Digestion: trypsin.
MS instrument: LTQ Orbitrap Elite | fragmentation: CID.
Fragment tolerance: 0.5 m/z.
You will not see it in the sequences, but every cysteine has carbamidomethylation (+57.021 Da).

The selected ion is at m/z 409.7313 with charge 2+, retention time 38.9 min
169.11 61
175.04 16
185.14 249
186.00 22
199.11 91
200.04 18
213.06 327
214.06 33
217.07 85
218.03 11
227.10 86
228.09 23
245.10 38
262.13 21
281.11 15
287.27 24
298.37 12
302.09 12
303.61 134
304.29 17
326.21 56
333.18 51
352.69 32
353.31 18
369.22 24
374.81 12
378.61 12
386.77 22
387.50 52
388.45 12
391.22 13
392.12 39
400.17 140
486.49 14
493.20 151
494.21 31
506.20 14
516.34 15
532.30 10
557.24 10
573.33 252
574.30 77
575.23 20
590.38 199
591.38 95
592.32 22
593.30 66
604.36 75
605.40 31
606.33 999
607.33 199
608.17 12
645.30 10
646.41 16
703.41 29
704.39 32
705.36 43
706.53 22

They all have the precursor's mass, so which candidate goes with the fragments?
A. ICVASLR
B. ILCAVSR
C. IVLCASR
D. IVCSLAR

C fits best.

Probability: 99%
Assignments: 185.14 is a2; 213.06 is b2; 245.10 is y2-NH3; 262.13 is y2; 303.61 is y5++; 326.21 is b3; 333.18 is y3; 493.20 is y4; 494.21 is y4 isotope; 606.33 is y5; 607.33 is y5 isotope; 705.36 is y6; 706.53 is y6 isotope